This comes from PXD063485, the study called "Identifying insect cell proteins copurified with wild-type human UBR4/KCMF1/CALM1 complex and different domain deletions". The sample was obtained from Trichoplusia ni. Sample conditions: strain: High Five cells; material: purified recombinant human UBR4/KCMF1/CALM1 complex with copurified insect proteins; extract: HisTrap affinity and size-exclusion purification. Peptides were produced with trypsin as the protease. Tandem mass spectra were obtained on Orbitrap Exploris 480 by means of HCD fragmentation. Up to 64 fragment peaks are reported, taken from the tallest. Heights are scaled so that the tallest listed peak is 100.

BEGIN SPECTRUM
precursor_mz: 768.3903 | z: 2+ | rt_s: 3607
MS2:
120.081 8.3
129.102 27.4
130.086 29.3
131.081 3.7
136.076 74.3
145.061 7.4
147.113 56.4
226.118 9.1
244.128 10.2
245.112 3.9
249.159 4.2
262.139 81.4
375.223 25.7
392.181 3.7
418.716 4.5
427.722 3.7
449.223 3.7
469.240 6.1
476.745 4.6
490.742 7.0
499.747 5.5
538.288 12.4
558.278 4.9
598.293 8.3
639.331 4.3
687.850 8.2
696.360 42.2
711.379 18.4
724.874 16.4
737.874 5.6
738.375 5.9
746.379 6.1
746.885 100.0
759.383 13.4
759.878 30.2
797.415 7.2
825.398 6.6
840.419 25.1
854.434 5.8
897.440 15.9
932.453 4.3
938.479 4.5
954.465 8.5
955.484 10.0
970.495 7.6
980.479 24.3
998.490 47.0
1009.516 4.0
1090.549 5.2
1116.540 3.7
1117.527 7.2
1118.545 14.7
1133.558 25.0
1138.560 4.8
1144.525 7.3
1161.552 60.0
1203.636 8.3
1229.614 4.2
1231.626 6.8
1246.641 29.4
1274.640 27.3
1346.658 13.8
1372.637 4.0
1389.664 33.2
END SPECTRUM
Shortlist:
1. (carb)-TPREAIEGTYIDK	0.75
2. none of these	0.25
Peak assignments: y2 at 262.139 | imm. Y at 136.076 | b10 at 1161.552 | y1 at 147.113 | b9 at 998.490 | y6 at 696.360 | b12 at 1389.664 | precursor-17^2 at 759.878 | a11 at 1246.641 | y1-17 at 130.086 | y1-18 at 129.102 | b11 at 1274.640 | y3 at 375.223 | b7 at 840.419 | a10 at 1133.558 | b9-18 at 980.479 | b6 at 711.379 | b8 at 897.440 | precursor-18^2 at 759.383 | y4 at 538.288 | y2-18 at 244.128 | b5 at 598.293 | y12-17^2 at 687.850 | a9 at 970.495 | b1 at 145.061 | b10-17 at 1144.525 | b9-18^2 at 490.742 | y7 at 825.398 | b9^2 at 499.747 | y10 at 1138.560 | y8 at 938.479 | y5 at 639.331 | b12-17 at 1372.637 | y9 at 1009.516 | y2-17 at 245.112 | b8^2 at 449.223 | int YID at 392.181